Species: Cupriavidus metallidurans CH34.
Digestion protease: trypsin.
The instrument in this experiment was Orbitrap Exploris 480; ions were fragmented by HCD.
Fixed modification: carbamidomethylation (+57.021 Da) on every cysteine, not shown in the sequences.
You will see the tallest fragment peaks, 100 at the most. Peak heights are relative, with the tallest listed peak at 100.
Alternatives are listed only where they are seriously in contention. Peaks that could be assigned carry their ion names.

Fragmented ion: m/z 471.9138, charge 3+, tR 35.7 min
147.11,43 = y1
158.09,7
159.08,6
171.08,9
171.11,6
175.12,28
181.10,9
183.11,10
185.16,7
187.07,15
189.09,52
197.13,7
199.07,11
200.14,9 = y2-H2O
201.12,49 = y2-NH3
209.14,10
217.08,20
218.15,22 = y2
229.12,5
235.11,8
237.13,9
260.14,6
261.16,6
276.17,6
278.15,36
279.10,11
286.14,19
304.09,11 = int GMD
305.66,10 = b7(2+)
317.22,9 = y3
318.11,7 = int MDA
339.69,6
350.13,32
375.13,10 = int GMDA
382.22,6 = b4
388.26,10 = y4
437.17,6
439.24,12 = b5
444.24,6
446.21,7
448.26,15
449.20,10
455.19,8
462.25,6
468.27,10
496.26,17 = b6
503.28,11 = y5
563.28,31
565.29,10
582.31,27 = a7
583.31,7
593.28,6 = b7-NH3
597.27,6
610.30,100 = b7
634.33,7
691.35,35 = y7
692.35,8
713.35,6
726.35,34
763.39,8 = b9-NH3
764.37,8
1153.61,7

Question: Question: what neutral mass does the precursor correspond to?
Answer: It comes to 1412.720 Da, via (m/z − 1.00728) × 3.

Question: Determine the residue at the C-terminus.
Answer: Lysine [K].

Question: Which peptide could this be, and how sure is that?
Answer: RPGAGGNIGMDAVAK, 99%

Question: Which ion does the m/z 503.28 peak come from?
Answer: It is y5 at m/z 503.28: the last 5 residues (DAVAK), charge 1+.

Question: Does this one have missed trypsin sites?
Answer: Zero.

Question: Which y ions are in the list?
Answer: y1, y2, y3, y4, y5 and y7.